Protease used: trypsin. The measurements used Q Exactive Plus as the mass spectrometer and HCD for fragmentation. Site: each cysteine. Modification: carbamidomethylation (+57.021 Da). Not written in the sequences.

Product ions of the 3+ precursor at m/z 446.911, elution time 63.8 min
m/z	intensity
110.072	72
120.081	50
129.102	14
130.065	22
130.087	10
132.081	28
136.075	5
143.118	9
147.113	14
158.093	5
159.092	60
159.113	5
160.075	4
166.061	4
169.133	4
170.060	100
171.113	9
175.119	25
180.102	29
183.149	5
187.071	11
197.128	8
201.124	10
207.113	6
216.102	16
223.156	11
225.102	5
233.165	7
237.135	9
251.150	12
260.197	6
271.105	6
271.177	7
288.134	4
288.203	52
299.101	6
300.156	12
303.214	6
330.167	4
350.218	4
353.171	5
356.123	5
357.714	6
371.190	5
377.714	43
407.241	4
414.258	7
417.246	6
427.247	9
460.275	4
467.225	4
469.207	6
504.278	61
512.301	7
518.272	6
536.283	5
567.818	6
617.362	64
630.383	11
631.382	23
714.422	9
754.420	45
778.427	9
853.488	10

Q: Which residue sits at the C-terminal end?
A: R (arginine).

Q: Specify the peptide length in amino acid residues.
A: The peptide has 11 residues.

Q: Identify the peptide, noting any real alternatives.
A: WEGLVHISELR
Estimated probability: 99%

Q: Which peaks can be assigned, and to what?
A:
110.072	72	imm(H)
120.081	50	unassigned
129.102	14	unassigned
130.065	22	unassigned
130.087	10	unassigned
132.081	28	unassigned
136.075	5	unassigned
143.118	9	internal GL-CO
147.113	14	unassigned
158.093	5	y1-NH3
159.092	60	imm(W)
159.113	5	unassigned
160.075	4	unassigned
166.061	4	unassigned
169.133	4	unassigned
170.060	100	unassigned
171.113	9	internal GL
175.119	25	y1
180.102	29	unassigned
183.149	5	unassigned
187.071	11	internal EG
197.128	8	unassigned
201.124	10	internal IS
207.113	6	unassigned
216.102	16	unassigned
223.156	11	internal HI-CO
225.102	5	unassigned
233.165	7	unassigned
237.135	9	internal VH
251.150	12	internal HI
260.197	6	unassigned
271.105	6	unassigned
271.177	7	y2-NH3
288.134	4	a2
288.203	52	y2
299.101	6	unassigned
300.156	12	internal EGL
303.214	6	unassigned
330.167	4	internal ISE
350.218	4	internal LVH
353.171	5	unassigned
356.123	5	unassigned
357.714	6	unassigned
371.190	5	unassigned
377.714	43	y6 2+
407.241	4	internal GLVH
414.258	7	unassigned
417.246	6	y3
427.247	9	y7 2+
460.275	4	unassigned
467.225	4	internal HISE
469.207	6	unassigned
504.278	61	y4
512.301	7	y9 2+
518.272	6	unassigned
536.283	5	unassigned
567.818	6	y10-H2O 2+
617.362	64	y5
630.383	11	unassigned
631.382	23	unassigned
714.422	9	unassigned
754.420	45	y6
778.427	9	unassigned
853.488	10	y7

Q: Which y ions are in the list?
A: y1, y2, y3, y4, y5, y6, y7 and y9.

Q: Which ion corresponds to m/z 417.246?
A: m/z 417.246 is due to y3, that is, the last 3 residues (ELR), charge 1+.